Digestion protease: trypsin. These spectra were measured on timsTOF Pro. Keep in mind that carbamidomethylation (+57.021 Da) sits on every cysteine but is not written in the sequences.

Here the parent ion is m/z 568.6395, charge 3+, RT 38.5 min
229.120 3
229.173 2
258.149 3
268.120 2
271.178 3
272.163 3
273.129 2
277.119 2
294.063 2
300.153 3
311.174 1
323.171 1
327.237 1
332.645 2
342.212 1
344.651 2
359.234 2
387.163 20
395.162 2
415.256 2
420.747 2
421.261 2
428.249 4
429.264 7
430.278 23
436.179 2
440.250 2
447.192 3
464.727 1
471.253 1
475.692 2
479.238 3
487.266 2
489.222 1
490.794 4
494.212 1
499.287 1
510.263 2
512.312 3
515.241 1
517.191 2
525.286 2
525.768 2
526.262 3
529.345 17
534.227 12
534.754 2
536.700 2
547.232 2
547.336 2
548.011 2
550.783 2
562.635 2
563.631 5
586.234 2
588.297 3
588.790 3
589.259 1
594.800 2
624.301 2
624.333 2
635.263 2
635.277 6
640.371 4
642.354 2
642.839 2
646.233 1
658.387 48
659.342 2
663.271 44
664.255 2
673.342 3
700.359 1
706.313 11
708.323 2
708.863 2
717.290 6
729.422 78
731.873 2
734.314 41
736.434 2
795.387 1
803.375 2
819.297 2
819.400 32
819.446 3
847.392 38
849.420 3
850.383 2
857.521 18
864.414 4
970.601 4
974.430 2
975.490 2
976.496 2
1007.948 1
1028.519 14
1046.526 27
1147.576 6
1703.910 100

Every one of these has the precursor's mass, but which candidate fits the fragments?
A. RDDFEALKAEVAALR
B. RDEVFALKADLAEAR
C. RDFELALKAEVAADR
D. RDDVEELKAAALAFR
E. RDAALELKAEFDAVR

A fits best.

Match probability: 99%
Fragment ions:
229.120 int. EV
271.178 y2-NH3
277.119 int. FE
300.153 int. AEV
342.212 y3-NH3
359.234 y3
387.163 b3
420.747 y8-NH3²⁺
428.249 int. KAEV
429.264 y8²⁺
430.278 y4
479.238 b8-H2O²⁺
512.312 y5-NH3
529.345 y5
534.227 b4
562.635 precursor-H2O³⁺
588.297 b10²⁺
635.277 a5
640.371 y6-H2O
658.387 y6
663.271 b5
673.342 b12²⁺
700.359 b13-NH3²⁺
706.313 a6
708.863 b13²⁺
717.290 b6-NH3
729.422 y7
734.314 b6
819.400 a7
847.392 b7
857.521 y8
970.601 y9
975.490 b8
1028.519 b9-H2O
1046.526 b9
1703.910 precursor